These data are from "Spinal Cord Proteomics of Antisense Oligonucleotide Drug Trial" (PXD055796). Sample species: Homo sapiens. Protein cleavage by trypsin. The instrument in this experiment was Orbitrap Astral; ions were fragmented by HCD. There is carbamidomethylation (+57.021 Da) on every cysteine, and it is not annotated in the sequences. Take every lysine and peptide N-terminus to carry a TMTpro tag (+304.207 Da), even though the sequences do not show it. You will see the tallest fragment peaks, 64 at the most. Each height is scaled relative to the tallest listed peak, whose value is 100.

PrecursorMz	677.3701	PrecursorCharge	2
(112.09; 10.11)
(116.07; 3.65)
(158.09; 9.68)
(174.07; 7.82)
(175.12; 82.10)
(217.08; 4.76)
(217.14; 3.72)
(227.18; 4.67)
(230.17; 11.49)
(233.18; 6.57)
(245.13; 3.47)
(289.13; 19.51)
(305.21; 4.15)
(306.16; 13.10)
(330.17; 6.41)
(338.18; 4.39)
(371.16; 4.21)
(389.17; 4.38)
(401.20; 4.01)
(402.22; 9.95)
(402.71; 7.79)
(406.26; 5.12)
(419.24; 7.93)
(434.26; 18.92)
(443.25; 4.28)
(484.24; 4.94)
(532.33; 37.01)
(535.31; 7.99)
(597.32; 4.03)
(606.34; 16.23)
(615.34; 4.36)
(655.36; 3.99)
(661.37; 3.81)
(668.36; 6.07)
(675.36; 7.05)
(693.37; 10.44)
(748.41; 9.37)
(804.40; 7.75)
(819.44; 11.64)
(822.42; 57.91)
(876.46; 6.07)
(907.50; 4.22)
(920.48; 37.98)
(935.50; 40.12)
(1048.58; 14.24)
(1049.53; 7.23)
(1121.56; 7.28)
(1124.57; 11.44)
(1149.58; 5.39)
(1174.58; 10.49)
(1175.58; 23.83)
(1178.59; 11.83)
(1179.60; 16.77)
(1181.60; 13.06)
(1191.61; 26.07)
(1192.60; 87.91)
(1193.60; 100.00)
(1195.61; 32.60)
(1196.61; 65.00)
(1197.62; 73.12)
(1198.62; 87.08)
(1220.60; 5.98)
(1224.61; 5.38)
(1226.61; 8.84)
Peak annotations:
y(1) +R: 175.12
y(2) +M: 306.16
y(3) +L: 419.24
y(4) +L: 532.33
y(5) +E: 661.37
y(6) +S: 748.41
y(7) +A: 819.44
y(8) +T: 920.48
b(1) +E: 434.26
b(2) +T: 535.31
b(3) +A: 606.34
b(4) +S: 693.37
b(5) +E: 822.42
b(6) +L: 935.50
b(7) +L: 1048.58
y(1)-NH3: 158.09
y(2)-NH3: 289.13
y(3)-NH3: 402.22
b(4)-H2O: 675.36
b(5)-H2O: 804.40
a(1): 406.26
a(6): 907.50
precursor-H2O^2: 668.36
int(SEL): 330.17
int(TASE): 389.17
int(ASEL): 401.20
int(SELL): 443.25
immonium R-NH3: 112.09
whole tag: 305.21
Sequence: ETASELLMR
Confidence: 99%
Mods: only the fixed ones; Precursor mass error: -2.8 ppm; Protein match: Spectrin beta chain, non-erythrocytic 1 (SPTBN1, Q01082); Organism: Homo sapiens; Order not shown by the fragments: none